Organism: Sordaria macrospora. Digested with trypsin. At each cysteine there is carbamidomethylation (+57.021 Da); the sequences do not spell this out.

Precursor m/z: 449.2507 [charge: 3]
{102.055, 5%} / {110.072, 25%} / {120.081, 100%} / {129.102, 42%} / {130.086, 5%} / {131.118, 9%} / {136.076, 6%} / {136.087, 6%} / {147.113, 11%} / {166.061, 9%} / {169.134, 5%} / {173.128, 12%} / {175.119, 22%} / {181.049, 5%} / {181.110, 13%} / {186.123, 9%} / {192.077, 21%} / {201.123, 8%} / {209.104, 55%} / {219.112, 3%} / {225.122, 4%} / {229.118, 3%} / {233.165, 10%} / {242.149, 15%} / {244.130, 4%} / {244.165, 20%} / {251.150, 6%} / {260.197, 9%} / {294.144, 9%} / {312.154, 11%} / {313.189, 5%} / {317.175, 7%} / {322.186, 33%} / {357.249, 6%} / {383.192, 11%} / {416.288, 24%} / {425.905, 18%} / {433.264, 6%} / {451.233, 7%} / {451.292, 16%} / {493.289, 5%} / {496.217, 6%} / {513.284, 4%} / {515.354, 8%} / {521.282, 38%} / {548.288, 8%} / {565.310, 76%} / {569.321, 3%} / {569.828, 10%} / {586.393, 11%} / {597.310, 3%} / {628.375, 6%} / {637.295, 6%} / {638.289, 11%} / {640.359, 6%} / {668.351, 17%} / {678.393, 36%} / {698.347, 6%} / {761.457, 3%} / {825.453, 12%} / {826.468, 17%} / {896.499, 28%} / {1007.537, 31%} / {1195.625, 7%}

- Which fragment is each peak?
  * 110.072 = immonium H
* 120.081 = immonium F
* 175.119 = y1
* 181.110 = a2
* 201.123 = internal-ID-CO
* 209.104 = b2
* 219.112 = internal-AF
* 229.118 = internal-ID
* 242.149 = internal-LQ
* 244.130 = internal-DK
* 251.150 = internal-HL
* 313.189 = internal-LQA
* 322.186 = b3
* 493.289 = a5
* 521.282 = b5
* 548.288 = y4-NH3
* 565.310 = y4
* 569.321 = y9++
* 640.359 = a6
* 668.351 = b6
* 678.393 = y5
* 825.453 = y6
* 896.499 = y7
* 1007.537 = b9-NH3

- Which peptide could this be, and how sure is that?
  1. AHLQAFIDKFR (confidence 99%)

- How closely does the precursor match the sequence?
  The error is 0.0 ppm relative to the theoretical m/z of 449.2507.